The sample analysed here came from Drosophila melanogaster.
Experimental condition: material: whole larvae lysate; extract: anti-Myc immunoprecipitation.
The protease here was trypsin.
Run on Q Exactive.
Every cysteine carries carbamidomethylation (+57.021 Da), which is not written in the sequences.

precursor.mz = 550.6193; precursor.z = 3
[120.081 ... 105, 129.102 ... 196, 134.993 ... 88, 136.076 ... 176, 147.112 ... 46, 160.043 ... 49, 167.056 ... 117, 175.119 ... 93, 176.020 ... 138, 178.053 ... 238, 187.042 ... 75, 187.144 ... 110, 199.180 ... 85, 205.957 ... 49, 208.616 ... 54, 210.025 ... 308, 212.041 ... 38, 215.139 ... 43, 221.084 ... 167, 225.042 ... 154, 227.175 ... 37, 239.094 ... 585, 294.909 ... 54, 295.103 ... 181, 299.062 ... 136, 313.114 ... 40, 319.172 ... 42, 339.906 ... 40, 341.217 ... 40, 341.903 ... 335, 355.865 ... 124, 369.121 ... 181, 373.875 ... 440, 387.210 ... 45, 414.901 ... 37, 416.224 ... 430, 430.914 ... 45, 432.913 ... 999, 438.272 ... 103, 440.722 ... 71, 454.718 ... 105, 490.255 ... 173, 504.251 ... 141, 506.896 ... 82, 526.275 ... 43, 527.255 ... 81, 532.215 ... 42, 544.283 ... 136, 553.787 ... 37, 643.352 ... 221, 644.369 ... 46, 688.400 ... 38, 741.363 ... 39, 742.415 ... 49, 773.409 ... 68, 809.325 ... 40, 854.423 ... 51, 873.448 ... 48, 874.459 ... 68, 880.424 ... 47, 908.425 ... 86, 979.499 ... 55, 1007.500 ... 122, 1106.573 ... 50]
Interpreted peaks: y1 +R at 175.12 | y3 +GS at 319.17 | y4 +P at 416.22 | y4++ at 208.62 | y5 +Q at 544.28 | y6 +V at 643.35 | y7 +V at 742.42 | b7 at 908.43 | b7++ at 454.72 | b8 +V at 1007.50 | b8++ at 504.25 | b9 +V at 1106.57 | b9++ at 553.79 | y5-H2O at 526.28 | y5-NH3 at 527.26 | a8 at 979.50 | immonium F at 120.08
Likeliest peptide: KMREESFVVQPGSR
Confidence: 90%
Modifications: none
Molecular formula: C70H116N22O22S
Calculated monoisotopic mass: 1648.8355 Da
Error: +0.3 ppm
Precursor neutral mass: 1648.836 Da
Residues whose order the peaks leave open: K1-F7, G12-S13